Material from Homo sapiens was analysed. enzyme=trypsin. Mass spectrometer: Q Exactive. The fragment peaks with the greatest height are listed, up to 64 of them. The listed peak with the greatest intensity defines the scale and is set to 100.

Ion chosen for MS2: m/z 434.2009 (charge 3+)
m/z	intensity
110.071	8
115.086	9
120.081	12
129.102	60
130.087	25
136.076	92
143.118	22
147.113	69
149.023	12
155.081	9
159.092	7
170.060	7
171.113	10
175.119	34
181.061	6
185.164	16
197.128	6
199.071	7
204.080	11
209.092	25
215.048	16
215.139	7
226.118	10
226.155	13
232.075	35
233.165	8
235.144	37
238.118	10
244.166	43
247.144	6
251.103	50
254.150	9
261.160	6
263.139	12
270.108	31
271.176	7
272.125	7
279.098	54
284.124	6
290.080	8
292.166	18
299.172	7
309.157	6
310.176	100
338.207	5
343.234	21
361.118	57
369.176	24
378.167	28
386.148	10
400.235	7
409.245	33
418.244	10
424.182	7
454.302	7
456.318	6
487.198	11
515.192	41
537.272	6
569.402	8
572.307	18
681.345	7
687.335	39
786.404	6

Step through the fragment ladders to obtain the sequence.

The precursor at m/z 434.2009, charge 3+, has a neutral mass of 1299.581 Da.

y-ion ladder, read starting at the C-terminus, from H2O plus a proton (19.018):
y1 147.113: +128.095 = K
y2 310.176: +163.063 = Y
y3 409.245: +99.069 = V
y4 572.307: +163.062 = Y
y5 687.335: +115.028 = D
y6 786.404: +99.069 = V
The gap from the last y ion to the whole peptide (MH+) is 514.18, which corresponds to a gap (residues unknown)

b ladder, read from the N-terminal end, beginning with a proton (1.007):
b2 232.075: +231.068 = a gap, perhaps A + C(+57.02)
b3 361.118: +129.043 = E
b5 515.192: +154.074 = a gap, perhaps G + P

Result: [gap 231.068]E[gap 154.074]VDYVYK, incomplete where a mass is shown.

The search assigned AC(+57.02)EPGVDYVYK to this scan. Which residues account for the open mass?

The gap of 231.068 is AC(+57.02), calculated 231.068.
The gap of 154.074 is PG, calculated 154.074.
Whole peptide: calculated 1299.581 Da, measured 1299.581.

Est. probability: 99%
Assigned peaks:
310.176  y2
136.076  Y immonium
147.113  y1
129.102  y1-H2O
361.118  b3
279.098  internal DY
251.103  internal DY-CO
515.192  b5
687.335  y5
235.144  internal YV-CO
232.075  b2
409.245  y3
378.167  internal VDY
130.087  y1-NH3
369.176  internal PGVD
572.307  y4
292.166  y2-H2O
263.139  internal YV
204.080  a2
487.198  a5
254.150  internal PGV
155.081  internal PG
290.080  internal C(+57.02)E
272.125  internal GVD
284.124  internal EPG
786.404  y6